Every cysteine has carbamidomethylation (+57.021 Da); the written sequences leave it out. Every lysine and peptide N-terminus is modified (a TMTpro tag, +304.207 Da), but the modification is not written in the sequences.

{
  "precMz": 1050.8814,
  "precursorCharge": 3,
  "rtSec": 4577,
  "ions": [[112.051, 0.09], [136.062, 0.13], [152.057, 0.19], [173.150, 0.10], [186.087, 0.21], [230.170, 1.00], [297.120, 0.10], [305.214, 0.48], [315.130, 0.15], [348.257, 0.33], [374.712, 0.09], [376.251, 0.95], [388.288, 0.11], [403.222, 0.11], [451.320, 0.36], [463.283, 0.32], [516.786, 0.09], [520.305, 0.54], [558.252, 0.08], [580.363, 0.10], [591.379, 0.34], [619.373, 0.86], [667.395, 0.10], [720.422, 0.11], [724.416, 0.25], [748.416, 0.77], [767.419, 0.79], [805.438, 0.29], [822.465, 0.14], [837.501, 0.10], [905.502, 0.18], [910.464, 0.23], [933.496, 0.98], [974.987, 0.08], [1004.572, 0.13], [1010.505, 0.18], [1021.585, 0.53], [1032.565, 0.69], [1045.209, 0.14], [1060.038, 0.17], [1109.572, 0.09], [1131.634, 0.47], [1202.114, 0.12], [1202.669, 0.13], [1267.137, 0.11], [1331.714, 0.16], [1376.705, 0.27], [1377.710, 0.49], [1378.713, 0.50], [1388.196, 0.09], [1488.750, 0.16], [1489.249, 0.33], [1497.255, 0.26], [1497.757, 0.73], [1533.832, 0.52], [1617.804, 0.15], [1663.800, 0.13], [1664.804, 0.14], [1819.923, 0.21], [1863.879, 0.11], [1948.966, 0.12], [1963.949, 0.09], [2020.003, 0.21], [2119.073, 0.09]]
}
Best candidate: ASGVEGQVVAEGNDGGGGAGRPSLGSEK (confidence 99%)
Modified residues: only the fixed ones
Molecular formula: C118[13C]14H218N36[15N]4O48
Theoretical neutral mass: 3149.6198 Da
Intensity explained: 70%
Organism: Homo sapiens
Annotated peaks:
451.320,y1
580.363,y2
667.395,y3
724.416,y4
837.501,y5
1021.585,y7
1533.832,y14
767.419,y14 2+
1819.923,y17
910.464,y17 2+
1948.966,y18
974.987,y18 2+
2020.003,y19
1010.505,y19 2+
2119.073,y20
1060.038,y20 2+
1109.572,y21 2+
1202.114,y23 2+
1388.196,y27 2+
376.251,b1
463.283,b2
520.305,b3
619.373,b4
748.416,b5
805.438,b6
933.496,b7
1032.565,b8
1131.634,b9
1202.669,b10
1331.714,b11
1617.804,b14
348.257,a1
591.379,a4
720.422,a5
905.502,a7
1004.572,a8
1045.209,precursor-NH3 3+
186.087,int GQ
297.120,int EGQ-H2O
315.130,int EGQ
305.214,intact tag

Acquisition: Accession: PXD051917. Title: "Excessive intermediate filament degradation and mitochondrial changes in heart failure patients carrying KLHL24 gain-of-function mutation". Species of origin: Homo sapiens. Cardiomyocytes were lysed in SDS, reduced, alkylated, digested with trypsin, labelled with TMTpro, pooled and split into 20 high-pH fractions. FFPE heart tissue was digested label-free. Both were run on nanoLC C18 with Orbitrap Exploris 480 DDA. Protein cleavage by trypsin. Run on Orbitrap Exploris 480, fragmented with HCD.